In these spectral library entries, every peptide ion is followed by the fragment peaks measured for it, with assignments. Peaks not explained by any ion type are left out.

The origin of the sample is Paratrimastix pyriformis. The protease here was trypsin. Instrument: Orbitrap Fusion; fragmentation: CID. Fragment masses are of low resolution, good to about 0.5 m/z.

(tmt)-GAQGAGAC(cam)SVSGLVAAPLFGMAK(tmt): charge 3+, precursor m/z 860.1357
376.3 9 y1
447.3 7 y2
497.1 18 y7²⁺
578.3 6 y3
614.4 8 b5
635.3 15 y4
636.4 5 y4 isotope
673.3 26 b13²⁺
674.0 14 y11²⁺
723.1 59 b14²⁺
758.7 100 b15²⁺
782.4 6 y5
783.4 3 y5 isotope
794.2 83 b16²⁺
795.6 4 y14²⁺
899.1 2 b18²⁺
902.5 7 b8
903.7 2 b8 isotope
972.8 11 b19²⁺
992.7 77 y7
993.7 52 y7 isotope
1063.7 22 y8
1088.7 11 b10
1089.6 5 b10 isotope
1134.8 13 y9
1135.8 11 y9 isotope
1233.8 4 y10
1235.0 2 y10 isotope
1345.8 2 b13
1444.8 2 b14
1515.9 3 b15
1516.8 3 b15 isotope
1586.9 10 b16
Estimated probability: 0.99

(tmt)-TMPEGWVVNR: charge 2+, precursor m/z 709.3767
272.2 5 y2-NH3
289.2 2 y2
303.3 9 a1
331.3 30 b1
371.2 4 y3-NH3
388.2 4 y3
434.4 11 a2
444.3 8 b2-H2O
462.3 36 b2
487.3 5 y4
660.3 9 a4
673.4 3 y5
688.3 40 b4
700.6 77 prec-H2O²⁺
730.4 44 y6
731.5 4 y6 isotope
745.5 15 b5
859.5 4 y7
903.5 6 a6
931.5 28 b6
939.5 5 y8-NH3
956.7 100 y8
1002.5 2 a7
1030.6 28 b7
1031.7 4 b7 isotope
1087.8 37 y9
1129.7 17 b8
1130.7 2 b8 isotope
1225.7 3 b9-H2O
1243.8 18 b9
1244.8 5 b9 isotope
Estimated probability: 0.99